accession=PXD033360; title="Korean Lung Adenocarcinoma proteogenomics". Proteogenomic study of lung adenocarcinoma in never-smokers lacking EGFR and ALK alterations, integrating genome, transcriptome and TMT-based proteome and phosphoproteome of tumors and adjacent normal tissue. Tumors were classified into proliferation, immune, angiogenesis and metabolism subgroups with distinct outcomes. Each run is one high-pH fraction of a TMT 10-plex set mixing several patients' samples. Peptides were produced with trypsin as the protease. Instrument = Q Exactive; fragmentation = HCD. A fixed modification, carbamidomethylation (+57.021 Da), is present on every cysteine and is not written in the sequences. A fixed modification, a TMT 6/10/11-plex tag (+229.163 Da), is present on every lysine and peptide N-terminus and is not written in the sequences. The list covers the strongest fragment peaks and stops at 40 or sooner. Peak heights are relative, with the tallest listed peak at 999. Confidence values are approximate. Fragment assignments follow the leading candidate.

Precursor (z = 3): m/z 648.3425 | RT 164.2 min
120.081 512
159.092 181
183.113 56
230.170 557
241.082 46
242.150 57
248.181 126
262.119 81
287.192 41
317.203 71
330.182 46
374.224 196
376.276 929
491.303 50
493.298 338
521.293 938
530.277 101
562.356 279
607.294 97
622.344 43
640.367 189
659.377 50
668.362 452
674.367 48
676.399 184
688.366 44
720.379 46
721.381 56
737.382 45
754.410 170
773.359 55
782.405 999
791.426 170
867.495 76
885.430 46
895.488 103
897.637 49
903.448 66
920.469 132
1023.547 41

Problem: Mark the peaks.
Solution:
- 120.08: F immonium
- 159.09: W immonium
- 230.17: intact tag
- 242.15: int LQ
- 262.12: int FN
- 317.20: b1
- 374.22: b2
- 376.28: y1
- 493.30: a3
- 521.29: b3
- 562.36: y2
- 640.37: a4
- 659.38: y3-NH3
- 668.36: b4
- 676.40: y3
- 754.41: a5
- 782.41: b5
- 791.43: y4
- 867.50: a6
- 895.49: b6
- 903.45: y5-NH3
- 920.47: y5
- 1023.55: b7

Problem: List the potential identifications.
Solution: SGFFNLQEDNWK
Reliability: very strong, 99%